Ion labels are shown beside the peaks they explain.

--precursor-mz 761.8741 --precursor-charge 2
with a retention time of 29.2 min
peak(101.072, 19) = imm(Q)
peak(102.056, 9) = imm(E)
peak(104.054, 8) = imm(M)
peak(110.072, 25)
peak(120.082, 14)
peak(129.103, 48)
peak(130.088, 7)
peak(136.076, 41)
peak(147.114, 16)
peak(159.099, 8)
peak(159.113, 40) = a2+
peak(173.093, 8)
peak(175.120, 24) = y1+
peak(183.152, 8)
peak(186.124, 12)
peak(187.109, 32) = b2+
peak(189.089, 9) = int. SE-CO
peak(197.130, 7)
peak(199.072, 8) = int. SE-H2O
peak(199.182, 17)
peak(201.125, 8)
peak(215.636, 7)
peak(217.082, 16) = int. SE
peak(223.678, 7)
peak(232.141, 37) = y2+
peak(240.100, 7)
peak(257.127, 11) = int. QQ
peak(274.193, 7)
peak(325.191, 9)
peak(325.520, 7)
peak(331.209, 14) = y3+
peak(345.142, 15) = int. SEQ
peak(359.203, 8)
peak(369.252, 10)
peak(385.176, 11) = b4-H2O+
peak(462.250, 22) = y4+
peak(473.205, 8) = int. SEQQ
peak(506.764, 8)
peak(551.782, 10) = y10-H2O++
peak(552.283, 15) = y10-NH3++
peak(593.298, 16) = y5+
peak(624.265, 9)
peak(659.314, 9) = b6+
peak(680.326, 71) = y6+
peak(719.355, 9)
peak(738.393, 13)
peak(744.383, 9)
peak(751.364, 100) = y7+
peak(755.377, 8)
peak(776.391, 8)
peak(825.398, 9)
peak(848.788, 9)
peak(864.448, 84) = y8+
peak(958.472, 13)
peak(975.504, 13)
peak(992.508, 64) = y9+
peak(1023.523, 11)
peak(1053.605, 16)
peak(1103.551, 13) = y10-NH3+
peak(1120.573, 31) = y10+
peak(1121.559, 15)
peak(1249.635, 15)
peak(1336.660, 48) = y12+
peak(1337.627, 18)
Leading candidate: SVSEQQLASMMVGR, high, 99%
Chemical formula: C61H107N19O22S2
Calculated mass: 1521.7279 Da
Share of listed intensity explained: 62%
Bond coverage: 11 of 13
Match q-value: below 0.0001
Source protein: ABC transporter (DEACI_0589, A0A8S0W3B1)
Order not shown by the fragments: S1-V2, S3-E4

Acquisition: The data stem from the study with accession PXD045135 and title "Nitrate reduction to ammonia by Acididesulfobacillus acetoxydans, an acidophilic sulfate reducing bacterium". The sample under study is from Acididesulfobacillus acetoxydans. Experimental condition: strain: DSM 29876; material: cells; medium: anoxic basal medium with glycerol and yeast extract; time: mid-exponential phase; treatment: nitrate as electron acceptor (20 mM nitrate). Digestion enzyme: trypsin. Which instrument and fragmentation? Orbitrap Exploris 480 and HCD.